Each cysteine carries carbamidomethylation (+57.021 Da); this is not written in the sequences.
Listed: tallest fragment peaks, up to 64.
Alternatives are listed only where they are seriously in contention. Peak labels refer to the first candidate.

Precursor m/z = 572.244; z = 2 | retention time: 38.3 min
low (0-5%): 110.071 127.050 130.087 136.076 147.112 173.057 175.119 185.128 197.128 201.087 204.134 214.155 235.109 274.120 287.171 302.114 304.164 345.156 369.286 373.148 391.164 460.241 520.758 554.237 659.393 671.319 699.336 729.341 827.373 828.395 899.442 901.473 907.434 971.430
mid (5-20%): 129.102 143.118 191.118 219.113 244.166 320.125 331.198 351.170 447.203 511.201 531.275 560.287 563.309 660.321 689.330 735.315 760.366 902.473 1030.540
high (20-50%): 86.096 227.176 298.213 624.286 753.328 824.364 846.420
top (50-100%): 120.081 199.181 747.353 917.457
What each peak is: 147.112 (y1 +K), 204.134 (y2 +G), 351.170 (y3 +M(+15.99)), 511.201 (y4 +C), 624.286 (y5 +L), 753.328 (y6 +E), 824.364 (y7 +A), 971.430 (y8 +F), 173.057 (b2 +GD), 320.125 (b3 +F), 391.164 (b4 +A), 129.102 (y1-H2O), 130.087 (y1-NH3), 287.171 (y3-CH4SO), 447.203 (y4-CH4SO), 560.287 (y5-CH4SO), 689.330 (y6-CH4SO), 735.315 (y6-H2O), 760.366 (y7-CH4SO), 907.434 (y8-CH4SO), 302.114 (b3-H2O), 373.148 (b4-H2O), 86.096 (imm. L/I), 120.081 (imm. F)
Possible identities:
1. GDFAELCM(+15.99)GK, probability 99%
Modifications: oxidation on M8 | Elemental formula: C47H74N12O17S2 | Monoisotopic mass: 1142.4736 Da | Explained intensity: 40% | Protein's organism: Toxoplasma gondii | Precursor neutral mass: 1142.473 Da
Probable co-eluting peptide: LLAVSEAESPK (2+, m/z 572.32): 227.176 (b2), 244.166 (y2), 298.213 (b3), 331.198 (y3), 460.241 (y4), 531.275 (y5), 660.321 (y6), 747.353 (y7), 846.420 (y8), 917.457 (y9), 1030.540 (y10)

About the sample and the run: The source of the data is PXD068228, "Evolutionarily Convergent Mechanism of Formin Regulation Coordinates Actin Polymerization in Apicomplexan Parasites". This one is from Toxoplasma gondii ME49. Protease for the digest: trypsin. Instrument = Orbitrap Eclipse.